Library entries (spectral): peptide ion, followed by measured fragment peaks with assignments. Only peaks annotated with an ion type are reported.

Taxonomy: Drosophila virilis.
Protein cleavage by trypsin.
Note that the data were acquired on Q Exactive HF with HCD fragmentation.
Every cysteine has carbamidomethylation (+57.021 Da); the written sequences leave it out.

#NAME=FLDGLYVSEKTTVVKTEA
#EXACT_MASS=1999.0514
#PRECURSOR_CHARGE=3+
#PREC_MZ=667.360
# Ion m/z	INTENSITY	label
201.09	5	y2-H2O+
233.17	100	a2+
261.16	19	b2+
286.14	50	internal LDG
320.15	6	y3+
334.18	4	internal GLY
448.24	23	y4+
449.20	16	internal DGLY
547.31	5	y5+
646.35	6	y12++
727.90	5	y13++
730.40	3	y7-NH3+
848.48	4	y8+
870.46	19	y16++
926.99	4	y17++
976.57	4	y9+
1175.61	5	y11-NH3+
1192.65	13	y11+
1291.72	5	y12+
END
How sure: near certain, 99%

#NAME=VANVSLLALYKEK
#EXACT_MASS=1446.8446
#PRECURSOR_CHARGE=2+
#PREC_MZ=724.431
# Ion m/z	INTENSITY	label
129.10	32	y1-H2O+
171.11	21	b2+
285.16	100	b3+
404.25	19	y3+
567.31	24	y4+
680.39	17	y5+
751.44	21	y6+
864.51	31	y7+
977.60	27	y8+
1064.63	99	y9+
END
How sure: near certain, 99%